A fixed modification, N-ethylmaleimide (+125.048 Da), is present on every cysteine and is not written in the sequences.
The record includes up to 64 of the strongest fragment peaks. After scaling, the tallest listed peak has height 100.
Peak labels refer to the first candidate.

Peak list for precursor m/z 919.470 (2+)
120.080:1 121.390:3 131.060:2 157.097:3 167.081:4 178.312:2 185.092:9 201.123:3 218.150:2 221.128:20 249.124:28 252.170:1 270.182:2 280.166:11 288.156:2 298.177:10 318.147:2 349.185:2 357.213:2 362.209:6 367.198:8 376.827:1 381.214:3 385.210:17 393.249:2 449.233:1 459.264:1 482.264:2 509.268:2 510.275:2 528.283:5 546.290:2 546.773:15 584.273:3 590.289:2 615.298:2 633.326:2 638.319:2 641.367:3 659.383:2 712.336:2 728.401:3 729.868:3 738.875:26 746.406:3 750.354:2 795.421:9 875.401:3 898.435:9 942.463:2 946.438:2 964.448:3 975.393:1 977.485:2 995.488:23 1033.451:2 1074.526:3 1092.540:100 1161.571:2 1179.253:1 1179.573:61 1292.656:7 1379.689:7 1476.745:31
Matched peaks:
  218.150 y2 +AK
  381.214 y3 +Y
  509.268 y4 +Q
  638.319 y5 +E
  898.435 y7 +PY
  995.488 y8 +P
  1092.540 y9 +P
  546.773 y9^2+
  1179.573 y10 +S
  590.289 y10^2+
  1292.656 y11 +I
  1379.689 y12 +S
  1476.745 y13 +P
  738.875 y13^2+
  795.421 y14^2+ +L
  249.124 b2 +TF
  362.209 b3 +L
  459.264 b4 +P
  546.290 b5 +S
  659.383 b6 +I
  746.406 b7 +S
  201.123 y2-NH3
  977.485 y8-H2O
  1074.526 y9-H2O
  1161.571 y10-H2O
  729.868 y13-H2O^2+
  528.283 b5-H2O
  641.367 b6-H2O
  728.401 b7-H2O
  221.128 a2
  157.097 PS-CO internal
  167.081 PS-H2O internal
  185.092 PS internal
  280.166 LPS-H2O internal
  288.156 SIS internal
  298.177 LPS internal
  385.210 PSIS internal
  482.264 PSISP internal
  584.273 PPPYE internal
  712.336 PPPYEQ internal
  120.080 imm F
Possible peptides:
- TFLPSISPPPYEQYAK (confidence 99%)
Modified residues: none | Calculated mass: 1836.9298 Da | Neutral mass: 1836.925 Da

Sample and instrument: The study covers Yarrowia lipolytica and Rhodotorula toruloides. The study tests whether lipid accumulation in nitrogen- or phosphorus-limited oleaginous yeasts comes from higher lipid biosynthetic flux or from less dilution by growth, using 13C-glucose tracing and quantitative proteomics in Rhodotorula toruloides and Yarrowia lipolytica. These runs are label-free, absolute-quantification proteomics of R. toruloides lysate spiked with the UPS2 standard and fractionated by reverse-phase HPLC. Experimental condition: strain: IFO0880; material: cells; method: label-free data-dependent acquisition, Orbitrap Fusion Lumos. Digestion: trypsin. The technique used to fragment the peptides was HCD.